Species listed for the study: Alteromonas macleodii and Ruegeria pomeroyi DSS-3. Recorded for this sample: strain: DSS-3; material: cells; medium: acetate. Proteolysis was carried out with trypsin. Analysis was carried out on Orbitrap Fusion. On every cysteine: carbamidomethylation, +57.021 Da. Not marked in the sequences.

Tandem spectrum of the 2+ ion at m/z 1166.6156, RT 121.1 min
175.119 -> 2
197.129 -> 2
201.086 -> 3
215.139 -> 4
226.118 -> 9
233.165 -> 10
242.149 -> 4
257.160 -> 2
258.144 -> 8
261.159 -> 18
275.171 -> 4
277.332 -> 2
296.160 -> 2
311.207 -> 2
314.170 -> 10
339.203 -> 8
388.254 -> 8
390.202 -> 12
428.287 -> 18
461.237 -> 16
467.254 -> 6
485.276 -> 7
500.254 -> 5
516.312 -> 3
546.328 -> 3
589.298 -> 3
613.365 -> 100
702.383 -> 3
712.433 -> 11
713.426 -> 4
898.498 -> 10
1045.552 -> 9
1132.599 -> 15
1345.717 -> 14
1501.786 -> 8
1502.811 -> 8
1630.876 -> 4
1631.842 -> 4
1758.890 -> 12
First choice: FLEALGAEGVNVSFGEVPGALQK
Probability: 99%
Mods: none | Elemental formula: C106H166N26O33 | Precursor mass error: +2.4 ppm | Bond coverage: 14 of 22 | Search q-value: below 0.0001 | Source protein: TRAP transporter, periplasmic protein (SPO1112, Q5LUE2) | Position in protein: 174-196 | Species: Ruegeria pomeroyi | Neutral mass: 2331.217 Da
Fragment matches:
613.365,y6
261.159,b2
461.237,b4
1132.599,y11
1345.717,y13
390.202,b3
1758.890,y18
712.433,y7
314.170,int. LEA
898.498,y9
233.165,a2
226.118,int. PGA
388.254,y3
339.203,int. PGAL
1501.786,y15
258.144,y2-17
242.149,int. LQ
275.171,y2
702.383,b7
201.086,int. EA
516.312,y5
296.160,int. LEA-18
257.160,y2-18
197.129,int. VP